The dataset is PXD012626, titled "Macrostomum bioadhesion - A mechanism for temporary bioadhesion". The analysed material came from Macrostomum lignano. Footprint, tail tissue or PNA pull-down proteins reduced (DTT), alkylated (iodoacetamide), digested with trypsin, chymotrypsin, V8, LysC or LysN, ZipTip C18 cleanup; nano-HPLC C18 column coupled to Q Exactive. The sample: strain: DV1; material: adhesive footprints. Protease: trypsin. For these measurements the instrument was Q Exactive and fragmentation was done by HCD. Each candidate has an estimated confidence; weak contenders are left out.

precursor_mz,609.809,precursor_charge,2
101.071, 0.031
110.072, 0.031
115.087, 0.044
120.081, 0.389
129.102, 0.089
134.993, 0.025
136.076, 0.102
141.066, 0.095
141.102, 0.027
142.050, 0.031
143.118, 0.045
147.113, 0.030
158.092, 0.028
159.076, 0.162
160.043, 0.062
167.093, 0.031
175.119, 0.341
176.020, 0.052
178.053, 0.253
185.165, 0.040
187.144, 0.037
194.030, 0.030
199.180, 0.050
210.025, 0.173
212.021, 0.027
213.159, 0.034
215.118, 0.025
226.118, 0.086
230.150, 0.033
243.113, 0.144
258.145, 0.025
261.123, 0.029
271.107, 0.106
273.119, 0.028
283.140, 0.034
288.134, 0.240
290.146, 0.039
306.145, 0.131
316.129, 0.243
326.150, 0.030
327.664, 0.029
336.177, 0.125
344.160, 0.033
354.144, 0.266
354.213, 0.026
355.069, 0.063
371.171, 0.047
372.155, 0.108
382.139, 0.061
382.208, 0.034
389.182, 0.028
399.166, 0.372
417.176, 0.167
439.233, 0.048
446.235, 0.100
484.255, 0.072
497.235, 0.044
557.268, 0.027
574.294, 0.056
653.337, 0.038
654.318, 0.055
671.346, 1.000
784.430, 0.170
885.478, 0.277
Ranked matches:
* (+57.02)-EFTLPQGVDR (0.55)
* E(+57.02)FTLPQGVDR (0.10)
Precursor neutral mass: 1217.603 Da
Fragment matches for the leading candidate:
m/z 175.119: y1
m/z 290.146: y2
m/z 446.235: y4
m/z 574.294: y5
m/z 671.346: y6
m/z 336.177: y6^2+
m/z 784.430: y7
m/z 885.478: y8
m/z 158.092: y1-17
m/z 273.119: y2-17
m/z 557.268: y5-17
m/z 653.337: y6-18
m/z 654.318: y6-17
m/z 327.664: y6-17^2+
m/z 316.129: b2-18
m/z 417.176: b3-18
m/z 159.076: a1
m/z 306.145: a2
m/z 226.118: int. PQ
m/z 283.140: int. PQG
m/z 382.208: int. PQGV
m/z 497.235: int. PQGVD
m/z 101.071: Q immonium
m/z 120.081: F immonium